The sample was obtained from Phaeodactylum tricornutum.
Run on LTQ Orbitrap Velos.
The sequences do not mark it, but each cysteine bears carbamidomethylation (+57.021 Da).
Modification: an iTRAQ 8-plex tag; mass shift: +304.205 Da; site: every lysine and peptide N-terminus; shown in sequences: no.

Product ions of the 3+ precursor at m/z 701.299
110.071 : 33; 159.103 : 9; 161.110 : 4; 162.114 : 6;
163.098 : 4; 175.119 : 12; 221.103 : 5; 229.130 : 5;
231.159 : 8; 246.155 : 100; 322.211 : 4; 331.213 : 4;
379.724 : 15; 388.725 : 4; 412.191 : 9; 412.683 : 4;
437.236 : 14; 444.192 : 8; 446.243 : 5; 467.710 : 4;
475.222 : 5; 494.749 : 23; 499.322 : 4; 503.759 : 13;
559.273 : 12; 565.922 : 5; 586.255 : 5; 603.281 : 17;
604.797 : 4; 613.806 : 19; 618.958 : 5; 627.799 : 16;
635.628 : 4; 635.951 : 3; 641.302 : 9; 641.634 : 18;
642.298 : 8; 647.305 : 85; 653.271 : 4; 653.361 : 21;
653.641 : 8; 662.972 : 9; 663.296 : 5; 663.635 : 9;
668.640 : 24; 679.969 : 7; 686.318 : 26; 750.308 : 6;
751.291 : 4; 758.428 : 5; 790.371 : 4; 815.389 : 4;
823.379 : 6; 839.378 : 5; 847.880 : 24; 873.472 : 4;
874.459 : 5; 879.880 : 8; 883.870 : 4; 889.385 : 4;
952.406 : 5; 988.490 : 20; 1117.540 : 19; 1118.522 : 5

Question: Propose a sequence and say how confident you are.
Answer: RLS(ph)DDDEHM(ox)QNDAR (99%)

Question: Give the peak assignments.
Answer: y1 = 175.119; y2 = 246.155; y4 = 475.222; y5 = 603.281; y6 = 750.308; y7^2+ = 444.192; b1^2+ = 231.159; y2-17 = 229.130; y5-17 = 586.255; y6-64 = 686.318; y7-64 = 823.379; y7-64^2+ = 412.191; y8-64 = 952.406; b3-98^2+ = 322.211; b4-98 = 758.428; b4-17 = 839.378; b4-98^2+ = 379.724; b5-98 = 873.472; b5-98^2+ = 437.236; b6-98 = 988.490; b6-98^2+ = 494.749; b7-98 = 1117.540; b7-98^2+ = 559.273; b8-98^2+ = 627.799; b12-98^2+ = 879.880; precursor-98^3+ = 668.640; precursor-64^3+ = 679.969; immonium H = 110.071

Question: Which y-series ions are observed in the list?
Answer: y1, y2, y4, y5, y6 and y7.

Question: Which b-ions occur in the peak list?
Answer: b1.

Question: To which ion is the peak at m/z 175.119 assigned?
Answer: The identity of the m/z 175.119 peak is y1: the last residue (R), charge 1+.